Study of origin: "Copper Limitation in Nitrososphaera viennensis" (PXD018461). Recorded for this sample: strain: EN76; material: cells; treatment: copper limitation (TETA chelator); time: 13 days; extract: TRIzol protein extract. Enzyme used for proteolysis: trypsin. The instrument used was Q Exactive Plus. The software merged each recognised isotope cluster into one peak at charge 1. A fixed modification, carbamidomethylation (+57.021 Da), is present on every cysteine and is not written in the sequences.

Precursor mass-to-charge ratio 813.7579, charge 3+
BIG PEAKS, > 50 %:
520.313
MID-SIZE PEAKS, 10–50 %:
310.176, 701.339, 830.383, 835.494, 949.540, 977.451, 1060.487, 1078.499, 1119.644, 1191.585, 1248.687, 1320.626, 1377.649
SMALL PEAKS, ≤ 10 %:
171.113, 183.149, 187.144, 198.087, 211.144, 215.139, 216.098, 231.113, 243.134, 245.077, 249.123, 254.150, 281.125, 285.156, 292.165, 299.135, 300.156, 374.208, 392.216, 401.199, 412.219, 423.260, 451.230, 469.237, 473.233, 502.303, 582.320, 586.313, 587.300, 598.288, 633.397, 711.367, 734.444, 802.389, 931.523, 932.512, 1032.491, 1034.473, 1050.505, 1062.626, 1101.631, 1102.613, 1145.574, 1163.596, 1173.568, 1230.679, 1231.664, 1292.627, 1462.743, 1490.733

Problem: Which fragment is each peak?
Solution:
  310.176 y2 +YK
  423.260 y3 +L
  520.313 y4 +P
  633.397 y5 +I
  734.444 y6 +T
  835.494 y7 +T
  949.540 y8 +N
  1062.626 y9 +I
  1119.644 y10 +G
  1248.687 y11 +E
  473.233 b4
  586.313 b5 +L
  701.339 b6 +D
  830.383 b7 +E
  977.451 b8 +F
  1078.499 b9 +T
  1191.585 b10 +I
  1320.626 b11 +E
  1377.649 b12 +G
  1490.733 b13 +I
  292.165 y2-18
  502.303 y4-18
  931.523 y8-18
  932.512 y8-17
  1101.631 y10-18
  1102.613 y10-17
  1230.679 y11-18
  1231.664 y11-17
  1060.487 b9-18
  1173.568 b10-18
  802.389 a7
  1050.505 a9
  1163.596 a10
  1292.627 a11
  1462.743 a13
  171.113 int GI
  183.149 int IP-28
  187.144 int TI-28
  198.087 int NT-18
  211.144 int IP
  215.139 int TI
  216.098 int NT
  231.113 int FT-18
  243.134 int IE
  245.077 int DE
  249.123 int FT
  285.156 int GIN
  300.156 int ALD
  374.208 int PLY

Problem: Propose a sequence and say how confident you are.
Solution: MRNALDEFTIEGINTTIPLYK
Match confidence: near certain, 99%

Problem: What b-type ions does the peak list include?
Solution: b4, b5, b6, b7, b8, b9, b10, b11, b12 and b13.